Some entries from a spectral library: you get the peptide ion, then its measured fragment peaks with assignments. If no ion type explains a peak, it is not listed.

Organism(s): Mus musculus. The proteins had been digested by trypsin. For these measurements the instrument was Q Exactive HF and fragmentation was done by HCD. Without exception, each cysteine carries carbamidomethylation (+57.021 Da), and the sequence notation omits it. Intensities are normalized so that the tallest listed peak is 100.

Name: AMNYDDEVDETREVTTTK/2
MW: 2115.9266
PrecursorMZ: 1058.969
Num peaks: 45
147.112 31 y1
175.089 45 a2
203.085 35 b2
230.149 23 y2-H2O
246.089 18 internal MN
248.159 56 y2
250.118 26 internal NY-CO
278.113 25 internal NY
317.127 77 b3
349.207 52 y3
393.138 15 internal NYD
450.255 80 y4
452.196 23 a4
480.190 14 b4
549.324 17 y5
595.220 16 b5
710.244 20 b6
761.865 39 y13²⁺
822.262 20 b7-NH3
834.461 16 y7
900.906 21 y15²⁺
935.513 45 y8
938.344 16 b8
948.936 11 y16-H2O²⁺
949.422 14 y16-NH3²⁺
957.926 32 y16²⁺
958.426 42 y16²⁺+i
1049.960 47 p-H2O²⁺
1064.558 79 y9
1161.566 18 y10-H2O
1179.585 100 y10
1278.651 57 y11
1407.686 52 y12
1439.567 11 b12
1504.718 15 y13-H2O
1522.720 59 y13
1568.605 27 b13
1620.741 13 y14-NH3
1637.746 68 y14
1667.684 58 b14
1750.708 13 b15-H2O
1768.739 18 b15
1800.806 30 y15
1869.767 20 b16
1914.864 16 y16
ID confidence: secure

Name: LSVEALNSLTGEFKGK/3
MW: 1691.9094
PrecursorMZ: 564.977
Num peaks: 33
120.081 72 immonium F
129.102 91 y1-H2O
157.133 36 internal AL-CO
173.092 25 internal EA-CO
173.128 70 a2
183.113 28 b2-H2O
185.128 19 internal AL
187.107 27 y2-NH3
201.086 28 internal EA
201.123 96 b2
204.134 22 y2
229.117 54 internal VE
276.172 20 internal FK
282.181 18 b3-H2O
300.155 39 internal VEA
316.148 15 internal SVE
332.229 15 y3
387.185 23 internal SVEA
479.296 23 y4
482.260 22 b5-H2O
632.848 15 y12²⁺
665.360 68 y6
688.363 18 y13-H2O²⁺
697.368 14 y13²⁺
697.868 20 y13²⁺+i
746.916 23 y14²⁺
766.411 100 y7
790.426 25 y15²⁺
879.496 35 y8
966.512 50 y9
1080.568 60 y10
1193.661 17 y11
1264.670 20 y12
ID confidence: secure

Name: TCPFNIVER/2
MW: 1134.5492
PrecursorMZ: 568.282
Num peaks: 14
84.045 23 immonium E-H2O
86.097 100 immonium L/I
102.055 17 immonium E
120.081 19 immonium F
129.113 5 immonium R
158.093 6 y1-NH3
175.119 24 y1
234.090 5 a2
262.086 10 b2
403.229 5 y3
437.743 5 y7²⁺
630.358 8 y5
777.420 6 y6
874.478 42 y7
ID confidence: secure

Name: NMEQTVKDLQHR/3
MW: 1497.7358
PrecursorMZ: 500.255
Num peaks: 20
104.053 26 immonium M
110.072 28 immonium H
175.120 80 y1
218.097 57 a2
229.065 23 b2-NH3
246.092 19 b2
312.179 38 y2
398.726 29 y6²⁺
440.238 39 y3
553.325 73 y4
553.807 39 y9-H2O²⁺
554.307 63 y9-NH3²⁺
562.816 30 y9²⁺
618.330 87 y10-H2O²⁺
627.338 78 y10²⁺
668.350 100 y5
692.859 29 y11²⁺
796.447 80 y6
895.509 35 y7
996.566 44 y8
ID confidence: probable

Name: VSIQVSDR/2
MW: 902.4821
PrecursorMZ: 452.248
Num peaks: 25
72.081 35 immonium V
86.097 63 immonium L/I
101.071 3 immonium Q
159.113 13 a2
169.098 1 b2-H2O
173.129 100 internal SI-CO
175.119 11 y1
183.112 3 internal SI-H2O
187.108 14 b2
201.123 24 internal SI
214.154 1 internal IQ-CO
242.150 9 internal IQ
282.181 7 b3-H2O
293.650 7 y5-H2O²⁺
302.655 2 y5²⁺
329.182 2 internal SIQ
359.200 6 y6²⁺
377.177 16 y3
428.255 2 b4
476.246 33 y4
586.297 3 y5-H2O
587.278 8 y5-NH3
604.305 31 y5
717.390 10 y6
804.422 9 y7
ID confidence: secure